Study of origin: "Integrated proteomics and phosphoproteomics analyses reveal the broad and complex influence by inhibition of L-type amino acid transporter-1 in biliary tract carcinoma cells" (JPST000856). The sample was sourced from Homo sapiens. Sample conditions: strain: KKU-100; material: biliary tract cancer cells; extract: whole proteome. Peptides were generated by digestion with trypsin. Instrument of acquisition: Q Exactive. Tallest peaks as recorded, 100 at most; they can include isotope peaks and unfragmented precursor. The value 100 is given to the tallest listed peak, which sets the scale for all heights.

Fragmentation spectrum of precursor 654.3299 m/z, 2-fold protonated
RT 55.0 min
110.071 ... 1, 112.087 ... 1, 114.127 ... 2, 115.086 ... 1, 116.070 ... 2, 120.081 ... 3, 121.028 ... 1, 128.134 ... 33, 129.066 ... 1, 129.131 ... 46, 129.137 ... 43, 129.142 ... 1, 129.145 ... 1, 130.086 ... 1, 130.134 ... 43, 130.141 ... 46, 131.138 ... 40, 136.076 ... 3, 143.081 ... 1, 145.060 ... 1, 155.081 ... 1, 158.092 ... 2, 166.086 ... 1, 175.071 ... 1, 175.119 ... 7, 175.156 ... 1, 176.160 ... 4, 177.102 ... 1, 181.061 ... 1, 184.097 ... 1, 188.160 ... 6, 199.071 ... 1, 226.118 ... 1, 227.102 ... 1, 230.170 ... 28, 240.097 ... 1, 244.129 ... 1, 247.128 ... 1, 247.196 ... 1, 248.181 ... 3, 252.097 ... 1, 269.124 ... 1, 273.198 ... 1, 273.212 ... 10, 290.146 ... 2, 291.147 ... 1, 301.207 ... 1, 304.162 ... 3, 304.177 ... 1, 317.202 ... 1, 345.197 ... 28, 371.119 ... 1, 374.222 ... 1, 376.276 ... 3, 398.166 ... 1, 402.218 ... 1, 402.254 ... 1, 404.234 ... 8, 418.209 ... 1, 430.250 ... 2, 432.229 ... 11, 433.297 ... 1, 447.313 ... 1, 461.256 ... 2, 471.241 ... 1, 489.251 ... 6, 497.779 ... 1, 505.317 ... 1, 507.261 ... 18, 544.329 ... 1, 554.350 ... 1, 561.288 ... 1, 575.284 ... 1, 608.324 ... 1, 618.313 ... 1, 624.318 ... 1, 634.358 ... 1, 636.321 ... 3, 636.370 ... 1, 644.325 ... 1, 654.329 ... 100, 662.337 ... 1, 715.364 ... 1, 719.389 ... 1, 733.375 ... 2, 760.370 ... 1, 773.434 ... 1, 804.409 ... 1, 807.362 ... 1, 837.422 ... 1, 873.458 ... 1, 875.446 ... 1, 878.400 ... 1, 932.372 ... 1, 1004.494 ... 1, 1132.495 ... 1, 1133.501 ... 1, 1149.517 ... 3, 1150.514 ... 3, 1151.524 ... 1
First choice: (tmt)-AEMTAAAEER - very strong, 99%
Modifications: a TMT 6/10/11-plex tag on the N-terminus; Calculated monoisotopic mass: 1306.6390 Da; Mass error: +4.8 ppm; Intensity explained: 73%; Bonds covered: 9 of 9; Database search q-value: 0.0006; Order taken from the database: none
Identified fragments: [(112.09, "R-NH3 immonium"), (128.13, "tag reporter"), (129.13, "tag reporter"), (129.14, "tag reporter"), (129.14, "tag reporter"), (129.15, "tag reporter"), (130.13, "tag reporter"), (130.14, "tag reporter"), (131.14, "tag reporter"), (158.09, "y1-NH3"), (175.12, "y1"), (230.17, "cleaved tag"), (273.21, "a1"), (301.21, "b1"), (304.16, "y2"), (402.25, "a2"), (430.25, "b2"), (561.29, "b3"), (575.28, "y5"), (644.33, "b4-H2O"), (654.33, "p^2"), (662.34, "b4"), (715.36, "b5-H2O"), (733.38, "b5"), (804.41, "b6"), (875.45, "b7"), (878.40, "y8"), (1004.49, "b8")]